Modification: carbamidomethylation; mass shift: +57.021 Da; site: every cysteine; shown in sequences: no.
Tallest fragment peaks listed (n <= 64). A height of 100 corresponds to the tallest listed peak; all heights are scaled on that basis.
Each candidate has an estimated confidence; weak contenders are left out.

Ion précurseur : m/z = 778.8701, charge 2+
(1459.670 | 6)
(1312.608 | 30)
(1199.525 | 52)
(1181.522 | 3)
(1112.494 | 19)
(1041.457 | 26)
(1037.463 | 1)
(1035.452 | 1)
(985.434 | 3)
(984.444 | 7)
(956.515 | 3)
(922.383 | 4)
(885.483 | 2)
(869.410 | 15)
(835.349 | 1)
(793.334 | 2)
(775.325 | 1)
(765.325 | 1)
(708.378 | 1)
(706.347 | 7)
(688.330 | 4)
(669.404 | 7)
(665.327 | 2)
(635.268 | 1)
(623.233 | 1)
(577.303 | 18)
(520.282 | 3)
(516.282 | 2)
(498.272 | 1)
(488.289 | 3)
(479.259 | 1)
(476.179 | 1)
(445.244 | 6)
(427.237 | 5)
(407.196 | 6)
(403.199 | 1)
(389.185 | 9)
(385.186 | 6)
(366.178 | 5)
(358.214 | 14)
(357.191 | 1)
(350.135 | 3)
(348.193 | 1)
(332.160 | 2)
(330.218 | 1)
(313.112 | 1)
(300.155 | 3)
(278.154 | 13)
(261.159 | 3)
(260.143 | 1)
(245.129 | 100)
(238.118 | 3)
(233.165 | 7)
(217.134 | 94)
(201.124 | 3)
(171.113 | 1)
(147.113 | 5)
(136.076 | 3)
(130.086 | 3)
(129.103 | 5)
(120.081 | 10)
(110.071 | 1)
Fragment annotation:
| m/z | ion |
|---|---|
| 147.113 | y1 +K |
| 278.154 | y2 +M |
| 407.196 | y3 +E |
| 520.282 | y4 +L |
| 577.303 | y5 +G |
| 706.347 | y6 +E |
| 869.410 | y7 +Y |
| 984.444 | y8 +D |
| 1041.457 | y9 +G |
| 1112.494 | y10 +A |
| 1199.525 | y11 +S |
| 1312.608 | y12 +I |
| 1459.670 | y13 +F |
| 245.129 | b2 +PF |
| 358.214 | b3 +I |
| 445.244 | b4 +S |
| 516.282 | b5 +A |
| 688.330 | b7 +GD |
| 1037.463 | b10 +YEG |
| 129.103 | y1-H2O |
| 130.086 | y1-NH3 |
| 260.143 | y2-H2O |
| 389.185 | y3-H2O |
| 1181.522 | y11-H2O |
| 427.237 | b4-H2O |
| 498.272 | b5-H2O |
| 217.134 | a2 |
| 330.218 | a3 |
| 488.289 | a5 |
| 171.113 | int. GL |
| 201.124 | int. IS |
| 233.165 | int. FI-CO |
| 261.159 | int. FI |
| 300.155 | int. EGL |
| 348.193 | int. FIS |
| 350.135 | int. YEG |
| 120.081 | imm. F |
| 136.076 | imm. Y |
Potential peptides:
  PFISAGDYEGLEMK - near certain
Modifications: none | Monoisotopic mass: 1555.7228 Da | Share of listed intensity explained: 90% | Backbone bonds with an ion: 13 of 13 | Protein: Substance-P receptor (TACR1, P25103) | Observed mass: 1555.726 Da | Order taken from the database: none

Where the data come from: Organism: Homo sapiens. For these spectra the fragmentation method was HCD.